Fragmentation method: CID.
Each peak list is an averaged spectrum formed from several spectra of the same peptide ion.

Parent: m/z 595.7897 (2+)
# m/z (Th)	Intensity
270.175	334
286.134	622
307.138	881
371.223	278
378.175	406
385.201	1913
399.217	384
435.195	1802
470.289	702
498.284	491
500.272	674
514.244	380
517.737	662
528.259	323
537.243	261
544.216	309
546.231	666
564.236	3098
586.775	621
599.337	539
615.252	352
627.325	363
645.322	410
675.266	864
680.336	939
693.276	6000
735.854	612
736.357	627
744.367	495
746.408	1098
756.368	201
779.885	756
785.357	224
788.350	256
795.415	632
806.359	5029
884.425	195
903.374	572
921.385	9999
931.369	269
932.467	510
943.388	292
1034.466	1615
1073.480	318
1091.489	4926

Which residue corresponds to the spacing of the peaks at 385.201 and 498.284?
Delta = 113.083; match: leucine or isoleucine (L/I) (residue mass 113.084).

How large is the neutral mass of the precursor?
By the relation M = (m/z − 1.00728) × 2, M is 1189.565 Da.

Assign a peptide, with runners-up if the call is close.
VGIDLEEGAC(+57.02)K (99%)

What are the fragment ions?
b(3) at 270.175, int GID at 286.134, y(2) at 307.138, y(3) at 378.175, b(4) at 385.201, int GIDL at 399.217, y(4) at 435.195, a(5) at 470.289, b(5) at 498.284, y(9)^2 at 517.737, y(10)-18^2 at 537.243, y(5)-18 at 546.231, y(5) at 564.236, p-18^2 at 586.775, a(6) at 599.337, b(6) at 627.325, y(6)-18 at 675.266, y(6) at 693.276, b(7) at 756.368, y(7)-18 at 788.350, y(7) at 806.359, b(9) at 884.425, y(8)-18 at 903.374, y(8) at 921.385, y(9) at 1034.466, y(10)-18 at 1073.480, y(10) at 1091.489

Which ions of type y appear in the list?
y2, y3, y4, y5, y6, y7, y8, y9 and y10.